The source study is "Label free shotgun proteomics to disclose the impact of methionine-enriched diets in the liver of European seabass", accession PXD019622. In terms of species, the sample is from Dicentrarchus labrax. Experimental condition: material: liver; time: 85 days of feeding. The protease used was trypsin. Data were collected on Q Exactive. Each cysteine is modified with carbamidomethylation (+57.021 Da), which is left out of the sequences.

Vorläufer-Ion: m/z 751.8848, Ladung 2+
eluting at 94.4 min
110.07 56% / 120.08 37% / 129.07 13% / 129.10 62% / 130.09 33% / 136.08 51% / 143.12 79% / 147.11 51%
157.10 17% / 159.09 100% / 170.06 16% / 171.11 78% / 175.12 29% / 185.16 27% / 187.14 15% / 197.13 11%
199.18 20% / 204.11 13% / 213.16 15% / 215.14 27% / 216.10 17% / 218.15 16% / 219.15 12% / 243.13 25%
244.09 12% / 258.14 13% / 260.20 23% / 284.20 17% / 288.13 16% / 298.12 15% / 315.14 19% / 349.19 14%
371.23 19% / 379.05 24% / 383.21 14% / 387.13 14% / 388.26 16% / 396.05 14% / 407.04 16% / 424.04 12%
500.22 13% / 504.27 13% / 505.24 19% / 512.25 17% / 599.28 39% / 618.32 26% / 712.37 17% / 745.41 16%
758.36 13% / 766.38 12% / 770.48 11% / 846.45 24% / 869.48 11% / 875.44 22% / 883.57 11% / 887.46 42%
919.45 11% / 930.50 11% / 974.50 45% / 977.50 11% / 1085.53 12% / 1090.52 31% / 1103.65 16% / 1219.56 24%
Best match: AVLESQYLSYMAK, almost certain
Chemical formula: C68H107N15O21S
Precursor error: +4.2 ppm
Matched intensity: 36%
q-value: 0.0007
Taxon: Dicentrarchus labrax
Precursor neutral mass: 1501.755 Da
Annotation: y1-H2O 129.10; y1-NH3 130.09; imm Y 136.08; a2 143.12; y1 147.11; b2 171.11; y2 218.15; b3 284.20; y3 349.19; y4 512.25; y5 599.28; y6 712.37; y7 875.44; y9 1090.52; y10 1219.56